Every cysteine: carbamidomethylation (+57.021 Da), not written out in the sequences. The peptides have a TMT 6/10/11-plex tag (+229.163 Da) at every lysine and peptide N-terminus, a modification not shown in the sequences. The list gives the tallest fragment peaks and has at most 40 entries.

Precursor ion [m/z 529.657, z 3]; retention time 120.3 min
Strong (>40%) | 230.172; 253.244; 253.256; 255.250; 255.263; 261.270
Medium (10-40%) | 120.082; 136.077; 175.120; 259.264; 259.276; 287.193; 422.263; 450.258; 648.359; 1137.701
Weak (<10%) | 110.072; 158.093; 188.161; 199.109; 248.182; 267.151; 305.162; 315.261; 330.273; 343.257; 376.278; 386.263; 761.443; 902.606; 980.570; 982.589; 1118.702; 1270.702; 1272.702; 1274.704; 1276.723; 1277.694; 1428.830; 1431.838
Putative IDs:
#1 GYPTIKFFR: 99%
Modifications: only the fixed ones | Formula: C72[13C]8H121N15[15N]2O16 | Intensity explained: 28% | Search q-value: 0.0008 | Order taken from the database: P3-T4
Peaks accounted for: Imm-F (120.082); Imm-Y (136.077); y1-NH3 (158.093); y1 (175.120); whole tag (230.172); b1 (287.193); y2-NH3 (305.162); a2 (422.263); b2 (450.258); b4 (648.359); b5 (761.443); b6 (1118.702); y7 (1137.701)

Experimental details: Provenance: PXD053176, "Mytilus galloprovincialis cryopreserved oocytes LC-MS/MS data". The material is from Mytilus galloprovincialis. Recorded for this sample: material: oocytes; multiplexed conditions: seawater control, DMSO 1.5 M, ethylene glycol 1.5 M, each cryoprotectant with flash freezing or monitored slow freezing; fraction: 8. enzyme=trypsin. The measurements were made on LTQ Orbitrap Elite.